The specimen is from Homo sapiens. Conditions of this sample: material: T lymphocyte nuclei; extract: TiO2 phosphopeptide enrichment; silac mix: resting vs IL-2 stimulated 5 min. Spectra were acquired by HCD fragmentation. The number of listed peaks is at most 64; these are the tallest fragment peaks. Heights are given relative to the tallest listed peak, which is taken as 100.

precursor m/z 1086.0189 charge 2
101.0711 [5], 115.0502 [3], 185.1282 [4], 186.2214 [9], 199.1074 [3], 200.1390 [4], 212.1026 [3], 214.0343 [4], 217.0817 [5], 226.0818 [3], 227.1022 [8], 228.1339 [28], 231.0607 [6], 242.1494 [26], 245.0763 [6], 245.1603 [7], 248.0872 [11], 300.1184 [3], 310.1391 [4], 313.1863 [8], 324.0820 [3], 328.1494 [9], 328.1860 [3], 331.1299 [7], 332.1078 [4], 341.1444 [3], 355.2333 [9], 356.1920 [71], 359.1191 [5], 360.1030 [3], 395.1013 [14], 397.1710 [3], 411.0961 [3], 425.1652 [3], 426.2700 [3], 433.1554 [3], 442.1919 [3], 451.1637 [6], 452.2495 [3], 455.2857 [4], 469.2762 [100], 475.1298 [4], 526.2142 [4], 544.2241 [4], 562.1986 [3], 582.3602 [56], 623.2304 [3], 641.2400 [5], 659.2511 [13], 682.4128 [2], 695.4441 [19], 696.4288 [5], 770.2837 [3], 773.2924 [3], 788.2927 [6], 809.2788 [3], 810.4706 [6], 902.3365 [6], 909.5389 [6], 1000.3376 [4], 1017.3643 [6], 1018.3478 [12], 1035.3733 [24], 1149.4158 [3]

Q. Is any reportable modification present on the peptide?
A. Yes. To report: carbamylation on the N-terminus.

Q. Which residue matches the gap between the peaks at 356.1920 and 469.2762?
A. The step is 113.0842; leucine or isoleucine (L/I) has residue mass 113.0841 and matches it.

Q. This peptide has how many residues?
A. 19 residues long.

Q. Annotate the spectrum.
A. y2 at 248.0872, y7 at 809.2788, y9 at 1035.3733, y10 at 1149.4158, b1 at 115.0502, b2 at 228.1339, b3 at 356.1920, b4 at 469.2762, b5 at 582.3602, b6 at 695.4441, b7 at 810.4706, b8 at 909.5389, y2-NH3 at 231.0607, y3-H2O at 359.1191, y3-NH3 at 360.1030, y4-NH3 at 475.1298, y9-H2O at 1017.3643, y9-NH3 at 1018.3478, b4-NH3 at 452.2495, a2 at 200.1390, int(PE-CO) at 199.1074, int(NP) at 212.1026, int(SE) at 217.0817, int(PE) at 227.1022, int(LQ) at 242.1494, int(ED) at 245.0763, int(PET-H2O) at 310.1391, int(PET) at 328.1494, int(LDV) at 328.1860, int(SED) at 332.1078, int(NPE) at 341.1444, int(LQL) at 355.2333, int(TSED) at 433.1554, int(NPET) at 442.1919, int(LILD) at 455.2857, int(PETSE) at 544.2241, int(PETSED) at 659.2511, immonium Q at 101.0711

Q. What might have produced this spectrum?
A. [Carbamyl]-ALQLILDVLNPETSEDEND (secure)

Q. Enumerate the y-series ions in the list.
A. y2, y7, y9 and y10.

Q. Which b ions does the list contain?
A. b1, b2, b3, b4, b5, b6, b7 and b8.

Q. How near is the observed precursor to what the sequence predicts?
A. The theoretical value, m/z 1086.0211, yields a relative error of -2.1 ppm.